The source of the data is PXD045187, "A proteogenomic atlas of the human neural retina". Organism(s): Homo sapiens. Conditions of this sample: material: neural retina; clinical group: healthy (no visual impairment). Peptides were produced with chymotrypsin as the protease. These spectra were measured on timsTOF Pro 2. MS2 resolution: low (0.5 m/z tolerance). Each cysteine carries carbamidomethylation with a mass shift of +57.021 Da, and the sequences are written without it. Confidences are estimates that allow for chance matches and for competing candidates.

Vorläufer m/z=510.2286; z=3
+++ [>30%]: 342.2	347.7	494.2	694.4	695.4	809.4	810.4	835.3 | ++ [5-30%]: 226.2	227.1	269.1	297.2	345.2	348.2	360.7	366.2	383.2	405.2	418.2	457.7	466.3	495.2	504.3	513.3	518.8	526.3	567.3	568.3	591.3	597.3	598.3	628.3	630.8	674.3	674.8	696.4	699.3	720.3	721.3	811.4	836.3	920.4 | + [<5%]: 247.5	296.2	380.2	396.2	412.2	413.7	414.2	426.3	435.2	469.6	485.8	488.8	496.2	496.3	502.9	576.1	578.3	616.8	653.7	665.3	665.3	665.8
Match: MHPQPEDPAKESY (prob. 99%)
Formula: C66H97N17O23S; Backbone bonds with an ion: 9 of 12; Organism: Homo sapiens; Measured neutral mass: 1527.664 Da; Stretches of unproven order: H2-P3, K10-S12
Fragment annotation:
526.3	y(4)+
597.3	y(5)+
694.4	y(6)+
347.7	y(6)++
809.4	y(7)+
405.2	y(7)++
699.3	y(12)++
366.2	b(3)+
494.2	b(4)+
591.3	b(5)+
296.2	b(5)++
720.3	b(6)+
360.7	b(6)++
835.3	b(7)+
418.2	b(7)++
674.3	b(12)++
380.2	y(3)-H2O+
920.4	y(8)-H2O+
466.3	a(4)+
269.1	y(2)+ or b(2)+
495.2	b(4)+ isotope
598.3	y(5)+ isotope
695.4	y(6)+ isotope
836.3	b(7)+ isotope